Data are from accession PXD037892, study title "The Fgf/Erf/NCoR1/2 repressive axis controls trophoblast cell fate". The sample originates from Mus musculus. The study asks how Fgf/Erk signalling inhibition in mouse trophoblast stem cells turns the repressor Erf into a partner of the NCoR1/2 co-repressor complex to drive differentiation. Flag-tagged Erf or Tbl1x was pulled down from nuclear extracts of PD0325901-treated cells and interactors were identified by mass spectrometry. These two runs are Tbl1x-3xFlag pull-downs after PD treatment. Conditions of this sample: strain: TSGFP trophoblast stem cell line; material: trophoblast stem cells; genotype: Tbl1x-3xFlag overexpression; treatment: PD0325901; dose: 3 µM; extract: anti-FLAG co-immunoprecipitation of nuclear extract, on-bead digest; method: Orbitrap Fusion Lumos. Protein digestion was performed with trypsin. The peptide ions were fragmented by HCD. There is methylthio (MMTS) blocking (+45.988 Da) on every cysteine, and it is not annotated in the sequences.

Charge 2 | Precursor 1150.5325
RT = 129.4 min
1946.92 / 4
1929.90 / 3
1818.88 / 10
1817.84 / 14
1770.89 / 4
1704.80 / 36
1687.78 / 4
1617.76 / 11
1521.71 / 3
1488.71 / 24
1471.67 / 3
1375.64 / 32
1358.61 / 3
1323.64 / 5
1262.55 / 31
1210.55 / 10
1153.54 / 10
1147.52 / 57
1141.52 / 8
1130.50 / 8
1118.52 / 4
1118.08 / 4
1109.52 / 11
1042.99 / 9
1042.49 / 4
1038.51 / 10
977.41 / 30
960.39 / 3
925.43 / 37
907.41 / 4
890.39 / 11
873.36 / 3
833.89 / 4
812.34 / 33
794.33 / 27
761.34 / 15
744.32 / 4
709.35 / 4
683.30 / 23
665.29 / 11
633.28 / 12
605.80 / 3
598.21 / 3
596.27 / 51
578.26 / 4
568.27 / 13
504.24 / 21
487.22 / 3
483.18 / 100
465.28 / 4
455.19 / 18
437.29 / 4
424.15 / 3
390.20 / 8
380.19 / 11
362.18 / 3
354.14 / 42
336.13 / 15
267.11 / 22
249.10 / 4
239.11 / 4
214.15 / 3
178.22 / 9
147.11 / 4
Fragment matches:
- 147.11: y1
- 390.20: y3
- 504.24: y4
- 633.28: y5
- 761.34: y6
- 890.39: y7
- 977.41: y8
- 1147.52: y10
- 1262.55: y11
- 1375.64: y12
- 1488.71: y13
- 1617.76: y14
- 1704.80: y15
- 1946.92: y17
- 1042.49: y18^2
- 354.14: b3
- 483.18: b4
- 596.27: b5
- 683.30: b6
- 812.34: b7
- 925.43: b8
- 1038.51: b9
- 1153.54: b10
- 1210.55: b11
- 1323.64: b12
- 487.22: y4-17
- 744.32: y6-17
- 873.36: y7-17
- 960.39: y8-17
- 1130.50: y10-17
- 1358.61: y12-17
- 1687.78: y15-17
- 1929.90: y17-17
- 336.13: b3-18
- 578.26: b5-18
- 665.29: b6-18
- 794.33: b7-18
- 907.41: b8-18
- 568.27: b10-18^2
- 1521.71: b14-18
- 455.19: a4
- 1141.52: prec-18^2
- 239.11: EH-28 internal
- 249.10: EH-18 internal
- 267.11: EH internal
- 362.18: HEI-18 internal
- 380.19: HEI internal
- 1042.99: y18^2+i
Call: SEHEISEIIDGLSEQENNEK
Conf.: 99%
Not ruled out: none close
Modifications: none
Elemental formula: C94H150N26O41
Calculated monoisotopic mass: 2299.0452 Da
Mass error: +2.3 ppm
Bonds covered: 17 of 19
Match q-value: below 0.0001
Protein match: Nuclear receptor corepressor 1 (Ncor1, Q60974)
Position in protein: 376-395
Taxon: Mus musculus
Precursor neutral mass: 2299.050 Da
Order not shown by the fragments: S1-E2, N18-E19